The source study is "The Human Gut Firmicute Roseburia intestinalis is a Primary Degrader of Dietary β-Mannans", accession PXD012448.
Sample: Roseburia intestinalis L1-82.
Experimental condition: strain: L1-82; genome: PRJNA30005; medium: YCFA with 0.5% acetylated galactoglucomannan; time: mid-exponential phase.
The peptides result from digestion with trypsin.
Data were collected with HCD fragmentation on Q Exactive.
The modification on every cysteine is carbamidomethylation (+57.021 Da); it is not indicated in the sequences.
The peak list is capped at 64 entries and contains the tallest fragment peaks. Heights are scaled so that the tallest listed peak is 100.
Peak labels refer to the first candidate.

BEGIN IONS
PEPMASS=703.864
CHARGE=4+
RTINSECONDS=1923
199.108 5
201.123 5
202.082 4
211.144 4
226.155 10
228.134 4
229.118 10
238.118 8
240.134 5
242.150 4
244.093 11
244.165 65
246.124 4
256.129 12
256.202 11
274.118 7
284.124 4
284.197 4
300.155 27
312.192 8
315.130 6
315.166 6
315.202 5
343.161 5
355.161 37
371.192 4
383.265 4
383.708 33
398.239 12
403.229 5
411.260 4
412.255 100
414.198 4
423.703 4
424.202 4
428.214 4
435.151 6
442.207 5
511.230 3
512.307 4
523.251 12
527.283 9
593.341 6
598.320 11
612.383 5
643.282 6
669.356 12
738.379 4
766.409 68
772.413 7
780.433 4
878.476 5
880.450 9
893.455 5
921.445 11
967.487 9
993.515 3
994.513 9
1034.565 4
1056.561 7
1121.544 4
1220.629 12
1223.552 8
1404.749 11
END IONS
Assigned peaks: 244.165 y2 +PK | 315.202 y3 +A | 412.255 y4 +P | 598.320 y6 +AD | 669.356 y7 +A | 766.409 y8 +P | 383.708 y8²⁺ | 880.450 y9 +N | 967.487 y10 +S | 300.155 b3 +AID | 371.192 b4 +A | 428.214 b5 +G | 527.283 b6 +V | 1404.749 b14 | 226.155 y2-H2O | 201.123 internal ID-CO | 202.082 internal SN | 228.134 internal AGV | 229.118 internal ID | 238.118 internal PAS-H2O | 240.134 internal PAA | 244.093 internal DAG | 246.124 internal SW-CO | 256.129 internal PAS | 274.118 internal SW | 284.124 internal ADP | 343.161 internal DAGV | 355.161 internal PAAD | 442.207 internal PASW | 523.251 internal PAADPA | 643.282 internal PASWSN
Hits:
1. AIDAGVDAVHKVEVPASWSNPAADPAPK - fairly confident, 90%
Elemental formula: C125H194N34O40
Calculated mass: 2811.4192 Da
Intensity explained: 73%
Backbone bonds with an ion: 13 of 27
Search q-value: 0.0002
Source protein: Pyruvate:ferredoxin oxidoreductase (nifJ, C7GD83)
Position in protein: 606-633
Order taken from the database: A1-D3, D7-V14, P15-W18, A23-D24, P27-K28
Looks chimeric with: RGLATLCIGGGMGCSTIVER, 3+, precursor 703.35. Ions: 403.229 y3 | 612.383 b6 | 772.413 b7 | 921.445 y8 | 1056.561 b11 | 1223.552 y12